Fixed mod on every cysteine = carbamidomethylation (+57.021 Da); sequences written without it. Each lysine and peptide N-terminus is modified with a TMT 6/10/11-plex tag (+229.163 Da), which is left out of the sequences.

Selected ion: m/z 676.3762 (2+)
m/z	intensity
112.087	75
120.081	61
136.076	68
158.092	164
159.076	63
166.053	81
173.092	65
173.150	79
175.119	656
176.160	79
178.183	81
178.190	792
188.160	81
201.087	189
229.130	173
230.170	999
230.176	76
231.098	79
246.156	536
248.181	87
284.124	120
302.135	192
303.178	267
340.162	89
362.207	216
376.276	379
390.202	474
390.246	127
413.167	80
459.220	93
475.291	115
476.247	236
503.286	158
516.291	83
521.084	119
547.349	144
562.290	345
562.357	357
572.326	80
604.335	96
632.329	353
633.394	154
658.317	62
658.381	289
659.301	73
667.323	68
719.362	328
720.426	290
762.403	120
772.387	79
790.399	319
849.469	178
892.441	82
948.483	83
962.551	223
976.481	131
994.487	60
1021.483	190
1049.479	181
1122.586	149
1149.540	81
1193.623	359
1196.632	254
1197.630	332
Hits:
1. CLESAWK (confident, 99%)
Formula: C55[13C]8H100N12[15N]2O16S
Theoretical neutral mass: 1350.7372 Da
Mass error: +0.5 ppm
Explained intensity: 40%
Bonds covered: 6 of 6
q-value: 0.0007
Protein match: Alpha-2-macroglobulin (A2M, P01023)
Position in protein: 1127-1133
Taxon: Homo sapiens
Termini: one end was not made by the enzyme
Order not fixed by the main ion series: none
Assignments:
230.170 → whole tag
390.202 → b1
376.276 → y1
562.357 → y2
632.329 → b3
719.362 → b4
790.399 → b5
720.426 → y4
962.551 → y6
362.207 → a1
849.469 → y5
503.286 → b2
633.394 → y3
976.481 → b6
762.403 → a5
475.291 → a2
604.335 → a3
948.483 → a6
772.387 → b5-H2O

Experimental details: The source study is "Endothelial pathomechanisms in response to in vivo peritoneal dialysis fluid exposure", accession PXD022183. Species of origin: Homo sapiens. Protein cleavage by trypsin. Recorded with HCD fragmentation (instrument: Q Exactive).